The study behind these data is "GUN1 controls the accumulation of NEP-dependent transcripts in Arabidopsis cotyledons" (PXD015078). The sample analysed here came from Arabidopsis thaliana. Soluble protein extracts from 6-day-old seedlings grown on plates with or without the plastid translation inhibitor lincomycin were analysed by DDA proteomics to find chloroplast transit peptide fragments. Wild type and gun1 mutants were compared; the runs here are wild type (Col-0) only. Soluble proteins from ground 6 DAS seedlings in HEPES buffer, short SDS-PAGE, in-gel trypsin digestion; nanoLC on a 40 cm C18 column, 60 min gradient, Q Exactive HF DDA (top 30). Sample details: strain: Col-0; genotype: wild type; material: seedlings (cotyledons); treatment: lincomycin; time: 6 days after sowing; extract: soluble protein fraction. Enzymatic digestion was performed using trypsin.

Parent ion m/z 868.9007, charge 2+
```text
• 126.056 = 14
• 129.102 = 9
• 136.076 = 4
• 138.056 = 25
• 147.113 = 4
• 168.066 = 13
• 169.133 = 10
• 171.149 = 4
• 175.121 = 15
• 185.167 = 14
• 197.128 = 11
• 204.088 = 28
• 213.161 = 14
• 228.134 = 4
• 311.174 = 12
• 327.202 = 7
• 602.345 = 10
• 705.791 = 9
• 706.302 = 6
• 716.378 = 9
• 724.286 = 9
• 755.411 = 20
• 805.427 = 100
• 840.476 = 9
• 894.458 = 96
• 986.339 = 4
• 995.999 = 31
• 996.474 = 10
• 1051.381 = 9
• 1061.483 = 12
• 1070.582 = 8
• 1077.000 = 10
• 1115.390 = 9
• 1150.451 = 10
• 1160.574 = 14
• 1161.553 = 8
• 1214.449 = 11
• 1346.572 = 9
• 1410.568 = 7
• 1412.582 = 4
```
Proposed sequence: VINPVVEM(+15.99)DGDEM(+15.99)TR, probability 0.99
Modifications: oxidation on M8 and oxidation on M13 | Monoisotopic mass: 1735.7757 Da | Mass error: +6.4 ppm | Share of listed intensity explained: 21% | Backbone bonds with an ion: 7 of 14 | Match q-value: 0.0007 | Observed mass: 1735.787 Da | Order not shown by the fragments: V1-I2, P4-V5, M8-D9, G10-T14
Matched peaks:
y1 175.121
a2 185.167
b2 213.161
b3 327.202
y12^2 705.791
y6 724.286
y8 986.339
b9-NH3 996.474
y9 1115.390
y10-CH4SO 1150.451
y10 1214.449
y12-CH4SO 1346.572
y12 1410.568